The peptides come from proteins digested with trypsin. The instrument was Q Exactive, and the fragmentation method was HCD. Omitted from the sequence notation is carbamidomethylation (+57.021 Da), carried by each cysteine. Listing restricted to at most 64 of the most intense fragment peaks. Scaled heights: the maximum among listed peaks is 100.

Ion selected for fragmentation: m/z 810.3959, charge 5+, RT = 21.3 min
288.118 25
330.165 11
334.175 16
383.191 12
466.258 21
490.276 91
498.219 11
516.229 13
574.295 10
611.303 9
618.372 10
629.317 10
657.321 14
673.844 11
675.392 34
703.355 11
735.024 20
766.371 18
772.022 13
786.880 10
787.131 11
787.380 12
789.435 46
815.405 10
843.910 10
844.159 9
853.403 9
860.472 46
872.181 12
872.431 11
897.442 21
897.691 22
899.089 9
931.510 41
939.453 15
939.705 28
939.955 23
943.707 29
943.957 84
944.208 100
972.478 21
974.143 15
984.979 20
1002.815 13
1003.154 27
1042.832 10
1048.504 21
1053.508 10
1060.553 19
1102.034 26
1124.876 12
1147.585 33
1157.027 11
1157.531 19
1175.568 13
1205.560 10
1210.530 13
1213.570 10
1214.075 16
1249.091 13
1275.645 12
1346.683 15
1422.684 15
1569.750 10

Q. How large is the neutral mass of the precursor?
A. Using (m/z − 1.00728) × 5, the mass is 4046.943 Da.

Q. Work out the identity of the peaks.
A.
490.276: y4+
618.372: y5+
675.392: y6+
789.435: y7+
860.472: y8+
931.510: y9+
466.258: y9++
1060.553: y10+
1147.585: y11+
574.295: y11++
1275.645: y12+
1346.683: y13+
673.844: y13++
611.303: y17+++
984.979: y18++
1053.508: y19++
1102.034: y20++
735.024: y20+++
1175.568: y21++
1002.815: y28+++
1048.504: y29+++
334.175: b3+
629.317: y12-H2O++
1422.684: y26-H2O++
288.118: internal GET
330.165: internal TID
1003.154: y28+++ iso1

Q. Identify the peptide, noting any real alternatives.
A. YLGETIDIHSGGQDLVFPHHENEIAQSEAANGKPFAR
P(correct): 99%

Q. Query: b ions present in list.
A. b3.

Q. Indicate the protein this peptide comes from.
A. Cysteine--tRNA ligase (cysS, A3DH43, Acetivibrio thermocellus), residues 214 to 250.